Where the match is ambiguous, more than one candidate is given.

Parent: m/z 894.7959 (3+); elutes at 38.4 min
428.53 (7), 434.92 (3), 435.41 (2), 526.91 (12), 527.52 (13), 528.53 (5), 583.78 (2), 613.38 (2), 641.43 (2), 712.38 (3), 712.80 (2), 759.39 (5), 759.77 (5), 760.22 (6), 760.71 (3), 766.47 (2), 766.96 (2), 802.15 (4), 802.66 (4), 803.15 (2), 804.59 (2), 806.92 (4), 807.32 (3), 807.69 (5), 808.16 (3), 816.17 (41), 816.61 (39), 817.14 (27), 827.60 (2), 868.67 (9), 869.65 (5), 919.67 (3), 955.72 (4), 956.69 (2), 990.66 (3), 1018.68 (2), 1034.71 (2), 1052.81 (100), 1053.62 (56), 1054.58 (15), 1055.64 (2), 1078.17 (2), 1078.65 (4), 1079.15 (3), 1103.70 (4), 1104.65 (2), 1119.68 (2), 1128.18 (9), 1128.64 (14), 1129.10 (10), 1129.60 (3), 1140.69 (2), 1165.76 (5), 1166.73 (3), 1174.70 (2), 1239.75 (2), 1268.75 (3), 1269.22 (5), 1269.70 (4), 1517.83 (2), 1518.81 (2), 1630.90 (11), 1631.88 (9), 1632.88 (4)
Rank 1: DKGVQPMLDGVVDYLPSPEDVPAIK - 99%
PTMs: none | Chemical formula: C120H192N28O39S | Theoretical neutral mass: 2681.3622 Da | Precursor error: +1.4 ppm | Protein: Elongation factor G (fusA, Q8G5B6) | Taxon: Bifidobacterium longum | Observed mass: 2681.366 Da | Order not shown by the fragments: D1-Q5, P6-V11, D13-Y14, P18-D20, P22-I24
Fragment assignments:
y4 428.53
y8^2+ 434.92
y10^2+ 526.91
y5 527.52
b14^2+ 759.77
b15^2+ 816.17
y8 868.67
y9 955.72
y9 M+1 956.69
y10 1052.81
y10 M+1 1053.62
y20^2+ 1078.17
b21^2+ 1128.18
b11 1140.69
y11 1165.76
y11 M+1 1166.73
b12 1239.75
b24^2+ 1268.75
b14 1517.83
b14 M+1 1518.81
b15 1630.90
b15 M+1 1631.88

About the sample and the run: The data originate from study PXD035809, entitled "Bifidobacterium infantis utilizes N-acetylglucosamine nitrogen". Organisms in this study: Bifidobacterium longum subsp. infantis and Bifidobacterium longum subsp. infantis ATCC 15697 = JCM 1222 = DSM 20088. Recorded for this sample: strain: ATCC 15697 (UMA 272); material: cells; medium: modified MRS with L-cysteine 0.03% only; time: mid-exponential phase. The proteins were cleaved with trypsin. Which instrument? Orbitrap Fusion. Fragment m/z values are accurate only to about 0.5.